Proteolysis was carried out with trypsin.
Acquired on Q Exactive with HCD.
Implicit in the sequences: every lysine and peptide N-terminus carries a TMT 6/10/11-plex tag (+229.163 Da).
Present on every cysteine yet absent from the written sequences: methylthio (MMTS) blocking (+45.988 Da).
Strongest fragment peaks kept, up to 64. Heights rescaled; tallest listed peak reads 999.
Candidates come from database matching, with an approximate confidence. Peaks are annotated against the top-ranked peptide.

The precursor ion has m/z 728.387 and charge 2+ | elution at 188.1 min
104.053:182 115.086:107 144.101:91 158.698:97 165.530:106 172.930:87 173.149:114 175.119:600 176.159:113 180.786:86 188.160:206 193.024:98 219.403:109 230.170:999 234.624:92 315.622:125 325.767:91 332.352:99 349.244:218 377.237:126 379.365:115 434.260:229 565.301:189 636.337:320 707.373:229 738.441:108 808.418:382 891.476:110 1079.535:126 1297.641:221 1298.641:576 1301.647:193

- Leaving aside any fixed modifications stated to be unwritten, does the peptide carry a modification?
  Modifications to report: none.

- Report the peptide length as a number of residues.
  Residues: 12.

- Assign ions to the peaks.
  y(1) +R (175.119), y(9) (891.476), y(11) +GM (1079.535), b(1) +F (377.237), b(2) +G (434.260), b(3) +M (565.301), b(4) +A (636.337), b(5) +A (707.373), b(6) +T (808.418), a(1) (349.244), immonium M (104.053), intact tag (230.170)

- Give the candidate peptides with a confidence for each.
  {"FGMAATLAGTMR": "99%"}

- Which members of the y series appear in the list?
  y1, y9 and y11.

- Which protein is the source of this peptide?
  Very long-chain specific acyl-CoA dehydrogenase, mitochondrial (ACADVL, G1SS41), residues 341 to 352.

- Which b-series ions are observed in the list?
  b1, b2, b3, b4, b5 and b6.

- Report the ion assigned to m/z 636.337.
  Ion b(4) is the peak at m/z 636.337: the first 4 residues (FGMA), charge 1+.